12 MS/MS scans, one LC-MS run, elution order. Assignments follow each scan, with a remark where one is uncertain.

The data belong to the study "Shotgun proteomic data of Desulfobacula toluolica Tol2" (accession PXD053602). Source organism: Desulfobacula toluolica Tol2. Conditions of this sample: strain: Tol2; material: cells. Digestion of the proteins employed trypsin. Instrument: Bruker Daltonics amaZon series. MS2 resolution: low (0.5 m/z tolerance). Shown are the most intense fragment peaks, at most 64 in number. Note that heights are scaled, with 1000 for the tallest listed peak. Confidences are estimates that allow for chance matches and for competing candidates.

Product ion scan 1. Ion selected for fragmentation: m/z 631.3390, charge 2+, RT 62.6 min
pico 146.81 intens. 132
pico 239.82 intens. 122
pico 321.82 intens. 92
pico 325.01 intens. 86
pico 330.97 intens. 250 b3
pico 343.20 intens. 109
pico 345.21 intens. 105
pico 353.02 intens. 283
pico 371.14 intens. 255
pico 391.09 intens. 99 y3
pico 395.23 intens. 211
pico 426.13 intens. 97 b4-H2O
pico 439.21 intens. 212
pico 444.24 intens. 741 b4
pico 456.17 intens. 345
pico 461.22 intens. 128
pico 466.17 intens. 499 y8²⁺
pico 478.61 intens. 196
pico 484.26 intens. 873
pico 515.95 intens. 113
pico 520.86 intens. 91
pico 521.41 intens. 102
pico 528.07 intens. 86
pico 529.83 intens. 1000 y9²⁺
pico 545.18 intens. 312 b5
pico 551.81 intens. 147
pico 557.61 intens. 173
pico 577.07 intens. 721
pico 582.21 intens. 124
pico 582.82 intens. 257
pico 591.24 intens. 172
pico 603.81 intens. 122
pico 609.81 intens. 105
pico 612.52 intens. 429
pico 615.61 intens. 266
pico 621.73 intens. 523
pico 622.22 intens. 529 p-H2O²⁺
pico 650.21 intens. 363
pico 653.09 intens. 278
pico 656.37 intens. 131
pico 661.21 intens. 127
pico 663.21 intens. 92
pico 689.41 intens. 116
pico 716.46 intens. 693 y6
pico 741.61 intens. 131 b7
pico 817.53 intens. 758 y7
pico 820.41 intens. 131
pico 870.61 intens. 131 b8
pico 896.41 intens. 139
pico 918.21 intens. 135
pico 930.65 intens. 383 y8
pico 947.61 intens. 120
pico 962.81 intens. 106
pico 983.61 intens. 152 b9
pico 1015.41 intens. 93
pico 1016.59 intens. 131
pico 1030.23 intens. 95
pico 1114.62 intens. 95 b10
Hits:
  SDKLTPVEIMK isolated at M+1, 0.99
Mods: none
Formula: C55H97N13O18S
Share of listed intensity explained: 40%
Backbone bonds with an ion: 8 of 10

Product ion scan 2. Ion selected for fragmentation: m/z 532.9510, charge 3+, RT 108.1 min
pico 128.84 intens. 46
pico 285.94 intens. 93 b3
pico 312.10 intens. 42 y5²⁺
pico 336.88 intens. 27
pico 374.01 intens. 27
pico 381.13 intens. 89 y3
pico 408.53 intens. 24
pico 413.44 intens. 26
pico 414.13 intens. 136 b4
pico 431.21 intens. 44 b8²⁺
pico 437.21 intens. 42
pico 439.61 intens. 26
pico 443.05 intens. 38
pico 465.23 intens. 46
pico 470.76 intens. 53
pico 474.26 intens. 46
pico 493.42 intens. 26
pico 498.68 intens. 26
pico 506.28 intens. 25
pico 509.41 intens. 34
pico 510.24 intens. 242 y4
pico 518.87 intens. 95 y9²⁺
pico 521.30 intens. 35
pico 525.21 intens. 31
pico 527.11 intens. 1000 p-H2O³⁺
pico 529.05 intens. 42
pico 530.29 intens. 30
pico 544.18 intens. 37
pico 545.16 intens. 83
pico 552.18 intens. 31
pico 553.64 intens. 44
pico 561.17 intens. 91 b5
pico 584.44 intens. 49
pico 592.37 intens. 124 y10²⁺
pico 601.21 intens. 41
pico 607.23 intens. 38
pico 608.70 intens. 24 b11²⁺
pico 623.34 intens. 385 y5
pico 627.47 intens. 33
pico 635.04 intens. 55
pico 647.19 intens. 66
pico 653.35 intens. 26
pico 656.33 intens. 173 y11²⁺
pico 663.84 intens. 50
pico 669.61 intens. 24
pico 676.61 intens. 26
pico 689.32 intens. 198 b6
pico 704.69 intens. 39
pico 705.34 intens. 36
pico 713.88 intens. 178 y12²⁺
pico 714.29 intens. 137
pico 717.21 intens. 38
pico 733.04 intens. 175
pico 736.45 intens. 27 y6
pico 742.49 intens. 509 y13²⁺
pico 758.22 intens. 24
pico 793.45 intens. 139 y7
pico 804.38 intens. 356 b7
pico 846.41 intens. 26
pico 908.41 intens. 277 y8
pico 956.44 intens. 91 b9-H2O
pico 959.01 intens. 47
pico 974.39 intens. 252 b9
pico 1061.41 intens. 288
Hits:
  LGDQFKN[Deamidated]GLLESFK, 0.90
Mods: deamidation on N7
Formula: C73H113N17O23
Precursor error: +7.3 ppm
Share of listed intensity explained: 69%
Backbone bonds with an ion: 11 of 13

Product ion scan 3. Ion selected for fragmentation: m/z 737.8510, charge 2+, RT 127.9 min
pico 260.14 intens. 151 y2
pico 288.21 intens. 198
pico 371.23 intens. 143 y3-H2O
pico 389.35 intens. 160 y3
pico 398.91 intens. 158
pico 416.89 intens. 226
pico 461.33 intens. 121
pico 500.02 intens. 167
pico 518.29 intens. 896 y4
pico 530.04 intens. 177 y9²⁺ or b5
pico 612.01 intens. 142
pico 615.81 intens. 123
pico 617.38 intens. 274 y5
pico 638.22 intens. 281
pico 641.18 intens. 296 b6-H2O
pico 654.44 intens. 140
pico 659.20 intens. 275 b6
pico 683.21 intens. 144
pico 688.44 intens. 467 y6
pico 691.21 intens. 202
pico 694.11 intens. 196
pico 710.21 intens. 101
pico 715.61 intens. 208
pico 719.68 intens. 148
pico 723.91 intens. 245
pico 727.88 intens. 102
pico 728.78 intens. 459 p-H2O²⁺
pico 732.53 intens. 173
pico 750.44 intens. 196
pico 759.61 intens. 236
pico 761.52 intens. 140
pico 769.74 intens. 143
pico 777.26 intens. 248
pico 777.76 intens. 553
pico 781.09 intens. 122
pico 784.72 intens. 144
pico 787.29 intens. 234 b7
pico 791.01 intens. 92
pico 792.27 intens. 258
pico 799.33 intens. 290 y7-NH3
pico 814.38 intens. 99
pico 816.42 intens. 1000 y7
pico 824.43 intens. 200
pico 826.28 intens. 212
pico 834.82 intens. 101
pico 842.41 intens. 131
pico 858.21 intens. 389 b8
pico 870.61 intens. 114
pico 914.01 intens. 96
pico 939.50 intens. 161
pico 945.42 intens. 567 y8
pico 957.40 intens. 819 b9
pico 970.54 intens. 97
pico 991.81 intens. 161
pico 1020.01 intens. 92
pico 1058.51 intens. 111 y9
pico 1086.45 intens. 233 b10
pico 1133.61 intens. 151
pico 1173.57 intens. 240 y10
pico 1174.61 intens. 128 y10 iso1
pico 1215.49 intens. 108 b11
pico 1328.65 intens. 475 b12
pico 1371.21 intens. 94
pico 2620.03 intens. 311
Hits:
  N[Deamidated]GEDLEQAVEELK, 0.90
Mods: deamidation on N1
Formula: C61H99N15O27
Precursor error: +2.7 ppm
Share of listed intensity explained: 52%
Backbone bonds with an ion: 10 of 12

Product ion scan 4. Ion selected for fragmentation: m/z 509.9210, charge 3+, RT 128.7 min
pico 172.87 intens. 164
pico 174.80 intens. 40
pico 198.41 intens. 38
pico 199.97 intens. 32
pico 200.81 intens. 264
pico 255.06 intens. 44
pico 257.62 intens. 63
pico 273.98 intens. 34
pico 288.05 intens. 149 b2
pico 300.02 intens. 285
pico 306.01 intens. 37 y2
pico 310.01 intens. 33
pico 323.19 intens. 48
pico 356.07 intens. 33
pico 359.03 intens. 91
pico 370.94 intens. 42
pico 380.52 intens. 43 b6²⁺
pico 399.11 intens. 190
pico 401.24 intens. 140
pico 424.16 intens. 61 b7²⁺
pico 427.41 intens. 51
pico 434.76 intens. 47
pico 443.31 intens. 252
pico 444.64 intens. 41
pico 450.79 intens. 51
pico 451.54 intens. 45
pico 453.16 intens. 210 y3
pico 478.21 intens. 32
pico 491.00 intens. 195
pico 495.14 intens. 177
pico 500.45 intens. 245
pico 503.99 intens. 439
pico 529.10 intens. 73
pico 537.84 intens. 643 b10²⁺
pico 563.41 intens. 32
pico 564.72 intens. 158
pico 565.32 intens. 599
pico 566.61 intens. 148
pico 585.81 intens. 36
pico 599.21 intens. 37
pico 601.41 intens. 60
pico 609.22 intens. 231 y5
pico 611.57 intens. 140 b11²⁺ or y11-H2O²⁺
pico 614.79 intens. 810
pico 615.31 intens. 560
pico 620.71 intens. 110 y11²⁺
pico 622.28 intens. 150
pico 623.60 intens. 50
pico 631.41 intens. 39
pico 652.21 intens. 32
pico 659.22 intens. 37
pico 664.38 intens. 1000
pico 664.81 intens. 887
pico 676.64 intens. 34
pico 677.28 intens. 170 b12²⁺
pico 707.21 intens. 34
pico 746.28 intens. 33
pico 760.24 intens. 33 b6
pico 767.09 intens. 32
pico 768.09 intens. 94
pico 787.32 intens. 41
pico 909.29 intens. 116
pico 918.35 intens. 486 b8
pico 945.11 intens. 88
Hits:
  MRPDFLSAVGFMR isolated at M+1, 0.95
Mods: none
Formula: C68H107N19O17S2
Share of listed intensity explained: 22%
Backbone bonds with an ion: 7 of 12

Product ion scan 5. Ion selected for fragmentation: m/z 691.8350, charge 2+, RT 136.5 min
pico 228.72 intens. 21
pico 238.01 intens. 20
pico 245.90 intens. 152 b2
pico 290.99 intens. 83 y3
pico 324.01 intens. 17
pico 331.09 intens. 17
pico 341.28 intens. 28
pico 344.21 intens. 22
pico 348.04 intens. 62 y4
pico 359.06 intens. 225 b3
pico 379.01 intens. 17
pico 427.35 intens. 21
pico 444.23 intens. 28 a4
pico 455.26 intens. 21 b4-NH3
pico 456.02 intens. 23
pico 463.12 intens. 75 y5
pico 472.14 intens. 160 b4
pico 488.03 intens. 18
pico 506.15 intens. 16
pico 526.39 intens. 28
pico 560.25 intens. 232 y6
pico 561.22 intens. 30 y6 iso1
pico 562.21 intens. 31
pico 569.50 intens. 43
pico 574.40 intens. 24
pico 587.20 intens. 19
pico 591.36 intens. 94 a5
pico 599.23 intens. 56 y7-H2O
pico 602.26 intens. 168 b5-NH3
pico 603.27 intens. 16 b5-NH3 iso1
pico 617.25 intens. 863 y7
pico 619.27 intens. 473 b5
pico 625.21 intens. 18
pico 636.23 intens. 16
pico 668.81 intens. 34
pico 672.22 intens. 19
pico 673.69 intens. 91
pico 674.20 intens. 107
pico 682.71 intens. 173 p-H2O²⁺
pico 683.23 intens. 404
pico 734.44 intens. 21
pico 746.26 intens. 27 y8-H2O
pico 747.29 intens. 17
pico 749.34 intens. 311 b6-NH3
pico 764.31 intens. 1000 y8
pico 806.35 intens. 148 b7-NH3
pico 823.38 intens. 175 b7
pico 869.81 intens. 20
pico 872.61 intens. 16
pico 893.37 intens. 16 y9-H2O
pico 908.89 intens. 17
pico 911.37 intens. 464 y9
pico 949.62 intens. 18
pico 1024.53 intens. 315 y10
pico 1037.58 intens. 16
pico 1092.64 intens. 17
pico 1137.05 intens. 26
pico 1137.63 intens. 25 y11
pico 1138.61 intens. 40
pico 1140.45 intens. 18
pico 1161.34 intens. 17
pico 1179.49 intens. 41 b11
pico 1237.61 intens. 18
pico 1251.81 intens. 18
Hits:
  MNILFFGPN[Deamidated]GSGK, 0.98
Mods: deamidation on N9
Formula: C63H95N15O18S
Precursor error: -10.5 ppm
Share of listed intensity explained: 80%
Backbone bonds with an ion: 10 of 12

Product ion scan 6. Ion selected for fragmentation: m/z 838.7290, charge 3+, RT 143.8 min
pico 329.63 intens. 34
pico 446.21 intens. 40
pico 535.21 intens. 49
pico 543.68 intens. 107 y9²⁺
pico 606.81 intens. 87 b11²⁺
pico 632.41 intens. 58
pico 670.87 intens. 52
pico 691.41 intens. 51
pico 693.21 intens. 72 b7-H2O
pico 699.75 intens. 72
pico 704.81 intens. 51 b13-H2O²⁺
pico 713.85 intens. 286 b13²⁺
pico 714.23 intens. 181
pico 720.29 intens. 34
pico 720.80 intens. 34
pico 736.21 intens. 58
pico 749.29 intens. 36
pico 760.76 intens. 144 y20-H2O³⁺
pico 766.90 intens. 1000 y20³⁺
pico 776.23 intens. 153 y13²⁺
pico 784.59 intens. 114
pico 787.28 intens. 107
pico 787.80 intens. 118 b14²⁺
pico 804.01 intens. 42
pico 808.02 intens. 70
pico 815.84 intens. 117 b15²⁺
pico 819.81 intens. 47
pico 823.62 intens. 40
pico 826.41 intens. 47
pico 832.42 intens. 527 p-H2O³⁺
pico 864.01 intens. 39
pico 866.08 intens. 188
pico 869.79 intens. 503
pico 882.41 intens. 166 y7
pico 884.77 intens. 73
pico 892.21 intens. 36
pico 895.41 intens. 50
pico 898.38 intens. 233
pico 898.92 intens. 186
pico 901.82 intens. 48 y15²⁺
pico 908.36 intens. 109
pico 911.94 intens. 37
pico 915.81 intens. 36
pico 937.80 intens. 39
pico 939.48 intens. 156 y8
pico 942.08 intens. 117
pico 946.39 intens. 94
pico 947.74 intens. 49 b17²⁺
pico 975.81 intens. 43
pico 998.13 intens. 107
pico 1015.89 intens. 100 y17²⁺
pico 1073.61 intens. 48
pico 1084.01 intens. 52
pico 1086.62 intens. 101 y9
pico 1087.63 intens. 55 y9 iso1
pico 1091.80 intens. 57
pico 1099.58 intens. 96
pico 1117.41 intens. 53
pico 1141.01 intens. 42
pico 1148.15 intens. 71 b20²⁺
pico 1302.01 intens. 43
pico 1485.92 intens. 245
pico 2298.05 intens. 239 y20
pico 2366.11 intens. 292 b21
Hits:
  DVPGIQTSYHNDVFGTYTWLAK isolated at M+2, 0.99
Mods: none
Formula: C116H166N28O35
Share of listed intensity explained: 52%
Backbone bonds with an ion: 11 of 21

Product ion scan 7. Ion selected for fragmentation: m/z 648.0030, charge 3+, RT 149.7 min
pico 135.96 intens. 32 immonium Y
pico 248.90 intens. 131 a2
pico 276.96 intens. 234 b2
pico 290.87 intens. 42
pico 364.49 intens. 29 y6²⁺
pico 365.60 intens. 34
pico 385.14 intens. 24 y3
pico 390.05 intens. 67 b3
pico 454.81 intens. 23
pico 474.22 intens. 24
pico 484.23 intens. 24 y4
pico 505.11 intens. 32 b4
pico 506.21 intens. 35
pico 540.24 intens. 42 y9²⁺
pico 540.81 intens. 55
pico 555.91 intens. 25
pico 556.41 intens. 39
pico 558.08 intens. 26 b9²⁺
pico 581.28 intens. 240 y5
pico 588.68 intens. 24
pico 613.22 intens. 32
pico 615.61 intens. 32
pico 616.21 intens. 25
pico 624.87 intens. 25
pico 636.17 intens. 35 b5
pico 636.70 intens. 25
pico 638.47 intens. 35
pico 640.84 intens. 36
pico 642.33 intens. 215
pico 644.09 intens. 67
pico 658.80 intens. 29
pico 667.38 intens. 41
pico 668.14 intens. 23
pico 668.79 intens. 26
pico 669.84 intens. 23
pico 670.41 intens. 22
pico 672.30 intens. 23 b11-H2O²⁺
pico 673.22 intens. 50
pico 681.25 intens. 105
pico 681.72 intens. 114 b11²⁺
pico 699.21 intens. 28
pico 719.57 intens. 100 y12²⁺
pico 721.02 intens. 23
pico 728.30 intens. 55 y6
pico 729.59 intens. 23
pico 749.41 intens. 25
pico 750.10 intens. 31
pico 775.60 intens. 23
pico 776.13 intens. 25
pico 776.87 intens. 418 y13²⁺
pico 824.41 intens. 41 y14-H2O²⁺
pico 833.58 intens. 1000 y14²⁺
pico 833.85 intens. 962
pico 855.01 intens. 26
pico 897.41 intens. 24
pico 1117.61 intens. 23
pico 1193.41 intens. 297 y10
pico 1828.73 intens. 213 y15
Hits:
  IYLDMINN[Deamidated]HVFPVIPR, 0.65
  IYLDMIN[Deamidated]NHVFPVIPR, 0.30
The site of the modification is ambiguous.

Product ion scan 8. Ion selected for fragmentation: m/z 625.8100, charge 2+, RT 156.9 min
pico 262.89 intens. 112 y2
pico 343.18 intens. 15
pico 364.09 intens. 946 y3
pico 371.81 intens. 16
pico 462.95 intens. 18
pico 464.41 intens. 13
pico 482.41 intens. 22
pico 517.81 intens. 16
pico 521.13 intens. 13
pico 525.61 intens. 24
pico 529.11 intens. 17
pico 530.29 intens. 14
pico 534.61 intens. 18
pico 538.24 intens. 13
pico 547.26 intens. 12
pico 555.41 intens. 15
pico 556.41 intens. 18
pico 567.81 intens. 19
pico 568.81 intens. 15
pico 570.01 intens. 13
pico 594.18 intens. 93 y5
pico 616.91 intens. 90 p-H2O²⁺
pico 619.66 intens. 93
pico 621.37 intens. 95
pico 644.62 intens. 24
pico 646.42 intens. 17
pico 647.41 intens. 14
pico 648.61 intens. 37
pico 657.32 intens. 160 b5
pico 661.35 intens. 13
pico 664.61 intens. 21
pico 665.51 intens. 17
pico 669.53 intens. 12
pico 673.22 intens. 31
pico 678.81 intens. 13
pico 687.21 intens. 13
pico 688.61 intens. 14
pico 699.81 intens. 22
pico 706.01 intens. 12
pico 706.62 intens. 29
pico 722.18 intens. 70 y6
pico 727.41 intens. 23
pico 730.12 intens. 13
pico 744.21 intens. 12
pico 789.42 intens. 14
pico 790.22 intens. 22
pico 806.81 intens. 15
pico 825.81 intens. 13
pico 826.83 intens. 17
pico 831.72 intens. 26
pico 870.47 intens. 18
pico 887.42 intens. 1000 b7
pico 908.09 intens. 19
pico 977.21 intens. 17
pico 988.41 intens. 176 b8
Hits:
  IQTWQMVTPF, 0.99
Mods: none
Formula: C59H87N13O15S
Precursor error: -8.9 ppm
Share of listed intensity explained: 73%
Backbone bonds with an ion: 4 of 9

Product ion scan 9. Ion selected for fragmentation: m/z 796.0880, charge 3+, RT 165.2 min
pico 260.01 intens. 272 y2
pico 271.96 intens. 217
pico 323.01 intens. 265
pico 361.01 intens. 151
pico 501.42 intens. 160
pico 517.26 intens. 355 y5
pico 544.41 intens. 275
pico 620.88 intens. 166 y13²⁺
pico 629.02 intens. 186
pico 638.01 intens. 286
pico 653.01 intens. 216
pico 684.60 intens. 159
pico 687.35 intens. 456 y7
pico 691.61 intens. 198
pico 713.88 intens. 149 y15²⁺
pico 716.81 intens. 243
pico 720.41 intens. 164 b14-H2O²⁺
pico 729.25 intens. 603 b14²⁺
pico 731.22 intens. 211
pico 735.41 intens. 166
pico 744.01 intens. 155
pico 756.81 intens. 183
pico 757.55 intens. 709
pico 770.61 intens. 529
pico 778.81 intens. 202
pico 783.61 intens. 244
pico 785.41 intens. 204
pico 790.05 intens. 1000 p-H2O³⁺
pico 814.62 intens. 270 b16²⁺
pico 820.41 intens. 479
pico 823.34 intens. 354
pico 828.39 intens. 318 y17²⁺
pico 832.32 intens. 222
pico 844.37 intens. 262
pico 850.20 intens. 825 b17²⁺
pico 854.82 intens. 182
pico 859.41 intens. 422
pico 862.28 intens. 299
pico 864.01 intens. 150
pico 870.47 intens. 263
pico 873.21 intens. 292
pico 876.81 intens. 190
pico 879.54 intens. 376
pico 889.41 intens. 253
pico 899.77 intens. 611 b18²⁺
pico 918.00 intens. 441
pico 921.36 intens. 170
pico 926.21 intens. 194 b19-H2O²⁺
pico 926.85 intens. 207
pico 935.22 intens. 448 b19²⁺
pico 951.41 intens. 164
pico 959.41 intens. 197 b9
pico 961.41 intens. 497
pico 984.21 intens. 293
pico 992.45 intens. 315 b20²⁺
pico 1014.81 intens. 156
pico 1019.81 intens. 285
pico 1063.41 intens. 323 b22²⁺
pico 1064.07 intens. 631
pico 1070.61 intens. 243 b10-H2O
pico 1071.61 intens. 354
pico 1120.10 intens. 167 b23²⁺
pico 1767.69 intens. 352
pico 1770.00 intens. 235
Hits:
  LSDVDVTTQEGAQIGIAVADAALK isolated at M+1, 0.90
Mods: none
Formula: C102H173N27O38
Share of listed intensity explained: 36%
Backbone bonds with an ion: 11 of 23

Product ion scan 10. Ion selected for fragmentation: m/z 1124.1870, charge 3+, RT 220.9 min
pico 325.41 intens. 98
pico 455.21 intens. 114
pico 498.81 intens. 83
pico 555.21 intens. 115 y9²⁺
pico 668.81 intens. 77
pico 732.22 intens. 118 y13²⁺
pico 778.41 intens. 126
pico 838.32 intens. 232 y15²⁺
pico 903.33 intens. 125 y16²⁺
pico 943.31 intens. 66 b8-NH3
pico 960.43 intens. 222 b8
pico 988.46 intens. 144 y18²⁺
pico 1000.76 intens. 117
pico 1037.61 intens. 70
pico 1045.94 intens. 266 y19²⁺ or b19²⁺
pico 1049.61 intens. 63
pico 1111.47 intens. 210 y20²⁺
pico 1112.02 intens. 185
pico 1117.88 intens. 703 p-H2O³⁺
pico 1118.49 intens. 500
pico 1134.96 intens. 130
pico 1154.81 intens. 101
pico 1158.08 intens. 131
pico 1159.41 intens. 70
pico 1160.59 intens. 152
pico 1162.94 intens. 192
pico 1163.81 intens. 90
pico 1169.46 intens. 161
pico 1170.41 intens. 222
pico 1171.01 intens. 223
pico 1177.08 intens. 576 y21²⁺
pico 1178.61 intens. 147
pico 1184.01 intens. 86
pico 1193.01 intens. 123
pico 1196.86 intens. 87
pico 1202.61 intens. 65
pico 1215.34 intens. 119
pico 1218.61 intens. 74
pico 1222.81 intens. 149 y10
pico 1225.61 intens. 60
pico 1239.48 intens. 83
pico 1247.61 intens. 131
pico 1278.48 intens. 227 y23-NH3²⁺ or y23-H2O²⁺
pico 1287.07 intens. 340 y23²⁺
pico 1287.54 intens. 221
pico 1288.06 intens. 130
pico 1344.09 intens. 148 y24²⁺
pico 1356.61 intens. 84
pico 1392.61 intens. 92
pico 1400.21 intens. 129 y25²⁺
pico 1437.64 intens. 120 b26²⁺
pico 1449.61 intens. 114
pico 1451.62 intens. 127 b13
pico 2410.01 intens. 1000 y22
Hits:
  QDIVDLIYGMMDGNEPDIAGLDKELQDYAK isolated at M+1, 0.95
Mods: none
Formula: C146H229N35O52S2
Share of listed intensity explained: 53%
Backbone bonds with an ion: 14 of 29

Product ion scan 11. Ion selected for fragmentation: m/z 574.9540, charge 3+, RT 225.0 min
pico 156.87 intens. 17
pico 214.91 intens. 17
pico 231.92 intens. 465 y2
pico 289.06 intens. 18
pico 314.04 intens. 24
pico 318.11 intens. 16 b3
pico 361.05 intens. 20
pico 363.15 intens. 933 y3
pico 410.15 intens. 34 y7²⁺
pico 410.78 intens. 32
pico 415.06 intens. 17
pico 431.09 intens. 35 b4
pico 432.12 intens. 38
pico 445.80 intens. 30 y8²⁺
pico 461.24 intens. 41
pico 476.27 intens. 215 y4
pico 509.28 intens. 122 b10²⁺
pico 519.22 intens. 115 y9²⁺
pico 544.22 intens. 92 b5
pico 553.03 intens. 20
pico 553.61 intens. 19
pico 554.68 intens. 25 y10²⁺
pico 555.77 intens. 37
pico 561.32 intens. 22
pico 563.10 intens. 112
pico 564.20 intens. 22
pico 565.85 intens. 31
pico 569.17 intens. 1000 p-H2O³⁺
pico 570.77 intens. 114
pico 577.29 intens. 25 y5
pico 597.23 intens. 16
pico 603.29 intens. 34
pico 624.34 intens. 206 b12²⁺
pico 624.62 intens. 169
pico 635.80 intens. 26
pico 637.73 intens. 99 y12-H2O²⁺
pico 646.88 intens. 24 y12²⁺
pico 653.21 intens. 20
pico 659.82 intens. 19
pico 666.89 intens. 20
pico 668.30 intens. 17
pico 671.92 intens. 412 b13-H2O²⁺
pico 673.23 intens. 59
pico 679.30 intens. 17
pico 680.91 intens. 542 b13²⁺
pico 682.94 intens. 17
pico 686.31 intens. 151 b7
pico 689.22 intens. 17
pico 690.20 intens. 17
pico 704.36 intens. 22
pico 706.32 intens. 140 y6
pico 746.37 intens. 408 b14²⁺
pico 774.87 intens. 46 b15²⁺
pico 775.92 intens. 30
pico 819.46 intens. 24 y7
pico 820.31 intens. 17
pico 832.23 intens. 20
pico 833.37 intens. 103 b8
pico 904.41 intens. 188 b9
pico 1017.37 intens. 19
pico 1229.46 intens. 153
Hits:
  N[Deamidated]SDIIAAFAIETLMGR, 0.98
Mods: deamidation on N1
Formula: C75H123N19O25S
Precursor error: -14.9 ppm
Share of listed intensity explained: 81%
Backbone bonds with an ion: 13 of 15

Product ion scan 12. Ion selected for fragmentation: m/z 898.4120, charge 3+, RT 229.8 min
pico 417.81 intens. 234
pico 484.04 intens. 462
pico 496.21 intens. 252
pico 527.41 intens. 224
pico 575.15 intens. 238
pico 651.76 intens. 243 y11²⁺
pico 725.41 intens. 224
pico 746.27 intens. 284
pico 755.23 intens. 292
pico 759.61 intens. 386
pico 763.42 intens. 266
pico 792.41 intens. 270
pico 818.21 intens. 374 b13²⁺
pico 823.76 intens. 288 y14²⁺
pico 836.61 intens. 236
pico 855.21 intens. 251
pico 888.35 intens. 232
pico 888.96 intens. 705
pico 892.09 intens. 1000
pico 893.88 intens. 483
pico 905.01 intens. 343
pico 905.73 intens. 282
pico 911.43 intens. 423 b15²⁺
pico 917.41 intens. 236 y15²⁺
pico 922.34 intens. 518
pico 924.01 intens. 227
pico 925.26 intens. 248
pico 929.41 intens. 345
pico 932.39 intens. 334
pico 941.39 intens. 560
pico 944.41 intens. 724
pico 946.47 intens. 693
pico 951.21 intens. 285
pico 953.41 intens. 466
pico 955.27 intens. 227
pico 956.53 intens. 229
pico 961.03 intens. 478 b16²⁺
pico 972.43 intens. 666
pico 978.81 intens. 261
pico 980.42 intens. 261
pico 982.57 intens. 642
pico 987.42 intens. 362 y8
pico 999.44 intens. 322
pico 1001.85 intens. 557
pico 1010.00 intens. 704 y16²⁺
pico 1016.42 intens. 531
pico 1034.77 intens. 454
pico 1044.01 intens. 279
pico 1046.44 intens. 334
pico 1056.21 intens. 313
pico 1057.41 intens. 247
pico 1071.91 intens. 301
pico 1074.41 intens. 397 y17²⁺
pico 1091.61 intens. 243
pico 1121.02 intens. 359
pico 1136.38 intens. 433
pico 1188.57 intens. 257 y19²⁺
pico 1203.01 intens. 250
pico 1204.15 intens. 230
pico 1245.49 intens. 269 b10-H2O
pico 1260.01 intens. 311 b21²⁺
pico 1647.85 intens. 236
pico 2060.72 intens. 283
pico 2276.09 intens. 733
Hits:
  MADVEQ[Deamidated]WWTDESRADVQIEDIR, 0.65
  MADVEQWWTDESRADVQIEDIR isolated at M+1, 0.25
Deamidation and a 13C precursor both add about 1 Da.